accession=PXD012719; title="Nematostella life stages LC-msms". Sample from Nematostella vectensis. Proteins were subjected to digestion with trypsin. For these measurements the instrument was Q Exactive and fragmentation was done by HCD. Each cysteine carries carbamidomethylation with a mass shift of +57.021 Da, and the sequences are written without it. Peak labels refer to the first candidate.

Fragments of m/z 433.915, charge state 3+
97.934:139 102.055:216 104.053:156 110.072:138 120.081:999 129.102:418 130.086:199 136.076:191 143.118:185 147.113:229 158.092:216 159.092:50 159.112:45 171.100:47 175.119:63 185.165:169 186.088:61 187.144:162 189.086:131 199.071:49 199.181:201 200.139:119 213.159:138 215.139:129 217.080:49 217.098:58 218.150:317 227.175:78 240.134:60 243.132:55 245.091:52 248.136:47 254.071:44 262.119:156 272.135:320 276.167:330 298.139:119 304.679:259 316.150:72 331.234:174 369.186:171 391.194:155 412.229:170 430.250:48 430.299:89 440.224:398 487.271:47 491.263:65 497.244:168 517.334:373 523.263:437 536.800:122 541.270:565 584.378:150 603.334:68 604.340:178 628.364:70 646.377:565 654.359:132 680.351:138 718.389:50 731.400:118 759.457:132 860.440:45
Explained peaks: 147.113 (y1+), 218.150 (y2+), 331.234 (y3+), 430.299 (y4+), 517.334 (y5+), 646.377 (y6+), 759.457 (y7+), 272.135 (b2+), 369.186 (b3+), 440.224 (b4+), 541.270 (b5+), 654.359 (b6+), 129.102 (y1-H2O+), 130.086 (y1-NH3+), 200.139 (y2-H2O+), 628.364 (y6-H2O+), 523.263 (b5-H2O+), 412.229 (a4+), 298.139 (int(ESV-H2O)), 316.150 (int(ESV)), 102.055 (immonium E)
Candidate peptides:
* RDPATIESVLAK (confident, 99%)
Modified residues: none
Chemical formula: C56H98N16O19
Monoisotopic mass: 1298.7194 Da
Intensity explained: 48%
Bond coverage: 10 of 11
Protein match: RRM domain-containing protein (NEMVEDRAFT_v1g129741, A7SSE0)
Residues: 63-74
Protein's organism: Nematostella vectensis
Precursor neutral mass: 1298.723 Da
Order taken from the database: R1-D2